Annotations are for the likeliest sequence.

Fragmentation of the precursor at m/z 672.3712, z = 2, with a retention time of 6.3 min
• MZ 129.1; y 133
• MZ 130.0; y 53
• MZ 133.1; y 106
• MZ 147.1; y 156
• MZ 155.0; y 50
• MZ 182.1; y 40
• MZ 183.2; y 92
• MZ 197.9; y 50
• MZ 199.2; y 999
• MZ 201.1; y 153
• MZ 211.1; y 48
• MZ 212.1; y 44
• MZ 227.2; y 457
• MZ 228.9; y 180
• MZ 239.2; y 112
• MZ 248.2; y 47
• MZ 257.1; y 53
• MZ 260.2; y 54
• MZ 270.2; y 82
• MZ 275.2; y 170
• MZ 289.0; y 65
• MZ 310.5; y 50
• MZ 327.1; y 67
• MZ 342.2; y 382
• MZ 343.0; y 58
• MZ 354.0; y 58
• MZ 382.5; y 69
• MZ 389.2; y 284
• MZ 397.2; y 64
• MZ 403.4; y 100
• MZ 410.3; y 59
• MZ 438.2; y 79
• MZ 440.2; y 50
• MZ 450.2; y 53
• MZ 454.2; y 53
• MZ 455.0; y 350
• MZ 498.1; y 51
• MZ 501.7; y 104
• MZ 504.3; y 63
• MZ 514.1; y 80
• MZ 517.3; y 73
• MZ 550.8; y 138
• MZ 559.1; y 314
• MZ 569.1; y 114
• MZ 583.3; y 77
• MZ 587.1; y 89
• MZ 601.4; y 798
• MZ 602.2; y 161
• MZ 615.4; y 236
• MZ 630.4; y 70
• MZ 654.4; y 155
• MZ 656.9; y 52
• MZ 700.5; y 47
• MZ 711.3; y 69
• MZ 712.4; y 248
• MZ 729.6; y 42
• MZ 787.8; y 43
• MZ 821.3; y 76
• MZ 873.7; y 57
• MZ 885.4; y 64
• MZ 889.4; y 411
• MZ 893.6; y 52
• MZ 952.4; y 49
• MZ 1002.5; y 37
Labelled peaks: 129.1 (y1-H2O+), 147.1 (y1+), 199.2 (a2+), 227.2 (b2+), 257.1 (y2-H2O+), 275.2 (y2+), 342.2 (b3+), 403.4 (y3+), 501.7 (y8++), 504.3 (y4+), 559.1 (y9++), 583.3 (y5-H2O+), 601.4 (y5+), 615.4 (b5+), 711.3 (y6-H2O+), 712.4 (y6-NH3+), 889.4 (y7+), 1002.5 (y8+)
Possible sequences:
- LIDLC[+57.0215]QPTQKK (0.99)
Mods: carbamidomethylation on C5
Elemental formula: C58H102N16O18S
Explained intensity: 55%
Bond coverage: 9 of 10
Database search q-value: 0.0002
Stretches of unproven order: none

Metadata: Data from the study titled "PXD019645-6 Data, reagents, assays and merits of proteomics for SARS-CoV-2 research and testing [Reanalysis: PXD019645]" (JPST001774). Enzymatic digestion was performed using trypsin. The instrument was Orbitrap Fusion Lumos. Fragment m/z values are accurate only to about 0.5.